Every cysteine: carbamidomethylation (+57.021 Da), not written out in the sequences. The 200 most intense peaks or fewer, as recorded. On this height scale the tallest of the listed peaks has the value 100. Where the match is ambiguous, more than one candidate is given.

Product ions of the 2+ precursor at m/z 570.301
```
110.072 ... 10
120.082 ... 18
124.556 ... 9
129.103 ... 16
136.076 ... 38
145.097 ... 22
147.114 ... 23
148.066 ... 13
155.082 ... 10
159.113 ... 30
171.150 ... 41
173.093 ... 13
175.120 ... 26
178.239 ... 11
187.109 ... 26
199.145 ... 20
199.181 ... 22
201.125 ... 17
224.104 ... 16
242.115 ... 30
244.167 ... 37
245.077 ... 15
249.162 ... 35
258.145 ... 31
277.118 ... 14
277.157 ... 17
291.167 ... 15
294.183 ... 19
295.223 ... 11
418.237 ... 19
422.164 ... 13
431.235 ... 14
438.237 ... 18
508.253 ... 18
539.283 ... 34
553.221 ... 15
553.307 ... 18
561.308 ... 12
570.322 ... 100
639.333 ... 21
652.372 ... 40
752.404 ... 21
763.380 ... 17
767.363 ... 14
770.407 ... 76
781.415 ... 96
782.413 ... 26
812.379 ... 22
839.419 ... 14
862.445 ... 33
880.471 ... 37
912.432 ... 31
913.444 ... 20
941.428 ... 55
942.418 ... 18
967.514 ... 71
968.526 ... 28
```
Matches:
1. ATSVEITFSGK, 0.99
Modified residues: none
Elemental formula: C50H82N12O18
Share of listed intensity explained: 33%
Bonds covered: 8 of 10
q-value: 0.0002
Source protein: Arrestin C-terminal-like domain-containing protein (arrd-14, O17983)
Position in protein: 37-47
Organism: Caenorhabditis elegans
Neutral mass: 1138.587 Da
Residues the ladder does not order: A1-T2, S9-G10
Matched peaks:
* 120.082 = F immonium
* 129.103 = y1-18
* 145.097 = a2
* 147.114 = y1
* 155.082 = b2-18
* 173.093 = b2
* 187.109 = y2-17
* 242.115 = b3-18
* 291.167 = y3
* 438.237 = y4
* 539.283 = y5
* 652.372 = y6
* 781.415 = y7
* 782.413 = y7 isotope
* 880.471 = y8
* 967.514 = y9

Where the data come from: The origin of the sample is Caenorhabditis elegans. Sample conditions: material: whole body; genotype: wild type; treatment: Pseudomonas lurida MYb11; time: 12 h post L4 (young adult); medium: peptone-free medium plates. Proteins were cut into peptides with trypsin. These are HCD spectra acquired on Orbitrap Fusion Lumos.